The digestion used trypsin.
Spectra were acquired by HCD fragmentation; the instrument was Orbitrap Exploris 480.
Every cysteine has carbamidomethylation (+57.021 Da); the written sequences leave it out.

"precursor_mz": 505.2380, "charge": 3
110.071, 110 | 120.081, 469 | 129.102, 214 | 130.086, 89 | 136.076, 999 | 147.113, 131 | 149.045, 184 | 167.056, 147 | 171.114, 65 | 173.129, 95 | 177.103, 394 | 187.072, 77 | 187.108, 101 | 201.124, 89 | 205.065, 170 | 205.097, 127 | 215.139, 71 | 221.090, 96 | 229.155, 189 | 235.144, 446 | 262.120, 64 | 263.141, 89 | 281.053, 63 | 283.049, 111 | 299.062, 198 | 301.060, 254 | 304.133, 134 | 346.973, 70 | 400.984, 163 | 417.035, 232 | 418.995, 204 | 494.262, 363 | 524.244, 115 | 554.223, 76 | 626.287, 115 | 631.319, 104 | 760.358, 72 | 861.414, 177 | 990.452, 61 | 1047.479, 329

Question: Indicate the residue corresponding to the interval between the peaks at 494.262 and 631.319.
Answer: The two peaks differ by 137.057; this matches histidine (H), residue mass 137.059.

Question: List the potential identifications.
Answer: VYGFGETEHPSYK
Certainty: 99%

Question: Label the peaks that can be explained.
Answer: {"immonium H": 110.071, "immonium F": 120.081, "y1-H2O": 129.102, "y1-NH3": 130.086, "immonium Y": 136.076, "y1": 147.113, "internal GF-CO": 177.103, "internal GE": 187.072, "internal GF": 205.097, "internal YG": 221.090, "a2": 235.144, "internal GFG": 262.120, "b2": 263.141, "y4": 494.262, "b5": 524.244, "y11 2+": 626.287, "y5": 631.319, "y6": 760.358, "y7": 861.414, "y8": 990.452, "y9": 1047.479}

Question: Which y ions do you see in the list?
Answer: y1, y4, y5, y6, y7, y8, y9 and y11.

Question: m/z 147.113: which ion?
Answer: m/z 147.113 is due to y1, that is, the last residue (K), charge 1+.

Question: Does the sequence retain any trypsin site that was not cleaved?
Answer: Count: 0.

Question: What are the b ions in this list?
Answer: b2 and b5.